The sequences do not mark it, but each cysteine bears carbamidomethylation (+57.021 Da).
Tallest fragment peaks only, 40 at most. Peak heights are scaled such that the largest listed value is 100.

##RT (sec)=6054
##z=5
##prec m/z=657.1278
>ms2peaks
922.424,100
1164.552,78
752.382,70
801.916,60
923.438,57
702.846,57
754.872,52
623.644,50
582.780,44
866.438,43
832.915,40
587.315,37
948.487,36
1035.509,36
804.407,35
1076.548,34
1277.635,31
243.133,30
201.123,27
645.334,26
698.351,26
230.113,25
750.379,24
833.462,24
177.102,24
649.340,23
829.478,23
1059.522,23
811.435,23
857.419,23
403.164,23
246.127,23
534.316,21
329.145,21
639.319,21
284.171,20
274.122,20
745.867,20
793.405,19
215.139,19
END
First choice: SLRTEYGDLELCIEVVDNVQDAIDHIHK (0.99)
Formula: C141H225N39O49S
Calculated monoisotopic mass: 3280.6034 Da
Precursor mass error: -0.2 ppm
Explained intensity: 70%
Bonds covered: 18 of 27
Neutral mass: 3280.603 Da
Labelled peaks: [(201.123, "b2"), (215.139, "int. LE-CO"), (243.133, "int. LE"), (246.127, "int. LC-CO"), (274.122, "int. LC"), (284.171, "y2"), (329.145, "int. VDN"), (403.164, "int. ELC"), (534.316, "y4"), (582.780, "b10++"), (587.315, "b5"), (639.319, "b11++"), (645.334, "y11++"), (649.340, "y5"), (702.846, "y12++"), (750.379, "b6"), (752.382, "y13++"), (793.405, "y14-NH3++"), (801.916, "y14++"), (833.462, "y7"), (866.438, "y15++"), (922.424, "b8"), (948.487, "y8"), (1035.509, "b9"), (1076.548, "y9"), (1164.552, "b10"), (1277.635, "b11")]

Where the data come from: Biological source: Homo sapiens. Conditions of this sample: strain: NB4; material: cells; medium: RPMI-1640; method: label-free nanoLC-MS/MS, Q Exactive, Top10 HCD. Digestion enzyme: trypsin. Ions fragmented via HCD.